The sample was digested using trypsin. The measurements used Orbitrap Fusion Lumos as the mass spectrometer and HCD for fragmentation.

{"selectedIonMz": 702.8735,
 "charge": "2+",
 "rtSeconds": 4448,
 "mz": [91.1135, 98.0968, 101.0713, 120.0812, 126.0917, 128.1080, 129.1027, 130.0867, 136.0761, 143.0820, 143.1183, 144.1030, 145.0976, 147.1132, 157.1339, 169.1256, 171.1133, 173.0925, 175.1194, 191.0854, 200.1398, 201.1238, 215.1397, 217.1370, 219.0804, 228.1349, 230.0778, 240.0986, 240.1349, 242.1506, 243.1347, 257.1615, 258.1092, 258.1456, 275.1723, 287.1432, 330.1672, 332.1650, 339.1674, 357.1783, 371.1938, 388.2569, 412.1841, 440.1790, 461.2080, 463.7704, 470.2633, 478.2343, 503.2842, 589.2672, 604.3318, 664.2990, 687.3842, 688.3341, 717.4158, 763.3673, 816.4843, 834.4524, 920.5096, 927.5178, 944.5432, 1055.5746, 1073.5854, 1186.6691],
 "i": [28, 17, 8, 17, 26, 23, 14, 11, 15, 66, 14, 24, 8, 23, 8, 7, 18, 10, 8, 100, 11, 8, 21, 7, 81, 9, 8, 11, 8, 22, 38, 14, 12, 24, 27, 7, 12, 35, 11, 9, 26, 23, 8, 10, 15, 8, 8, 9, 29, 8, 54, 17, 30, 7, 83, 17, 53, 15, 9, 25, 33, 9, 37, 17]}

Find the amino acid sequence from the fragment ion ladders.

Precursor: m/z 702.8735; charge: 2+; neutral mass: 1403.732 Da.

y series, C-terminal end first, starting from the mass of water plus a proton (19.018):
y1 147.1132: +128.0954 = K
y2 275.1723: +128.0591 = Q
y3 388.2569: +113.0846 = L/I
y4 503.2842: +115.0273 = D
y5 604.3318: +101.0476 = T
y6 717.4158: +113.0840 = L/I
y7 816.4843: +99.0685 = V
y8 944.5432: +128.0589 = Q
y9 1073.5854: +129.0422 = E
y10 1186.6691: +113.0837 = L/I
From the last y ion to the intact peptide (MH+): 218.07 = a gap (could be A + M(+15.99), or M + S, in either order)

The b ions, taken from the N-terminus, build up from a proton (1.007):
b2 219.0804: +218.0731 = a gap (could be A + M(+15.99), or M + S, in either order)
b3 332.1650: +113.0846 = L/I
b4 461.2080: +129.0430 = E
b5 589.2672: +128.0592 = Q
b6 688.3341: +99.0669 = V

Sequence with mass gaps: {218.0731}LEQVLTDLQK. Leu and Ile weigh the same, so both are written L.

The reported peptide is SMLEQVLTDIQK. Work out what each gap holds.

- SM: calculated 218.073, observed 218.0731
Peptide mass: 1403.733 Da (calculated).

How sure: 99%
Marked peaks: 101.0713 -> Imm-Q; 129.1027 -> y1-H2O; 130.0867 -> y1-NH3; 147.1132 -> y1; 191.0854 -> a2; 200.1398 -> internal-QV-CO; 215.1397 -> internal-LT; 219.0804 -> b2; 228.1349 -> internal-QV; 240.0986 -> internal-EQ-H2O; 242.1506 -> internal-IQ; 243.1347 -> internal-LE; 257.1615 -> y2-H2O; 258.1092 -> internal-EQ; 258.1456 -> y2-NH3; 275.1723 -> y2; 330.1672 -> internal-LTD; 332.1650 -> b3; 339.1674 -> internal-EQV-H2O; 357.1783 -> internal-EQV; 371.1938 -> internal-LEQ; 388.2569 -> y3; 461.2080 -> b4; 463.7704 -> y8-H2O²⁺; 470.2633 -> internal-LEQV; 503.2842 -> y4; 589.2672 -> b5; 604.3318 -> y5; 688.3341 -> b6; 717.4158 -> y6; 816.4843 -> y7; 927.5178 -> y8-NH3; 944.5432 -> y8; 1055.5746 -> y9-H2O; 1073.5854 -> y9; 1186.6691 -> y10